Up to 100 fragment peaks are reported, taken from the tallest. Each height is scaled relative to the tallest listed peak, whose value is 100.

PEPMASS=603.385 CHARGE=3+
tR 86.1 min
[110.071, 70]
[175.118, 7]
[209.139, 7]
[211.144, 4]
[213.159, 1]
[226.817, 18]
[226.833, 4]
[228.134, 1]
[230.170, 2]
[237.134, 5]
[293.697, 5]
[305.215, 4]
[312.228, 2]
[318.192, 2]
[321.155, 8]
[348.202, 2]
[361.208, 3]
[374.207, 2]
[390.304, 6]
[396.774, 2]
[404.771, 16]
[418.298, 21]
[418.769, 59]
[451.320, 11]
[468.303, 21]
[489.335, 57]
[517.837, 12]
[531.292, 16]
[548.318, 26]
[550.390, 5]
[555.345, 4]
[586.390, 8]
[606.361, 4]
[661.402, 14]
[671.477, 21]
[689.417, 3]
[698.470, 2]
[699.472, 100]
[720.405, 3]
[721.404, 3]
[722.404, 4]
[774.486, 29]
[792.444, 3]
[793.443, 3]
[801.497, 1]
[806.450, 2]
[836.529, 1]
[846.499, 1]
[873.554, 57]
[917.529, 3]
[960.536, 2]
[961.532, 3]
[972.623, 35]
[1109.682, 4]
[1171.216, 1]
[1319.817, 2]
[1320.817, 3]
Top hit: [+304.2071]-LAPLHVVIIPIYR (50%); [+304.2071]-IAPLHVVIIPIYR (50%)
These differ only by I and L, which have the same mass.
Peak labels (best match):
110.071: imm(H)
175.118: y1
209.139: internal HV-CO
211.144: internal PL
213.159: internal VI
237.134: internal HV
305.215: tag ion
312.228: internal VVI
321.155: y2-NH3
348.202: internal PLH
374.207: internal PIY
390.304: a1
418.298: b1
418.769: b5++
468.303: b6++
489.335: b2
517.837: b7++
531.292: y4-NH3
548.318: y4
555.345: y9++
586.390: b3
661.402: y5
671.477: a4
699.472: b4
774.486: y6
836.529: b5
873.554: y7
972.623: y8
1109.682: y9
1319.817: y11
1320.817: y11 M+1

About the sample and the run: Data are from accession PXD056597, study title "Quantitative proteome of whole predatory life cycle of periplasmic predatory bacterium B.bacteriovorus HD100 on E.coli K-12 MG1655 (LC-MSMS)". In terms of species, the sample is from Bdellovibrio bacteriovorus HD100. Conditions of this sample: strain: HD100 and K-12 MG1655; material: cell pellet; genotype: wild type; medium: Ca/HEPES buffer. The digesting enzyme was trypsin. Measured on Orbitrap Fusion Lumos.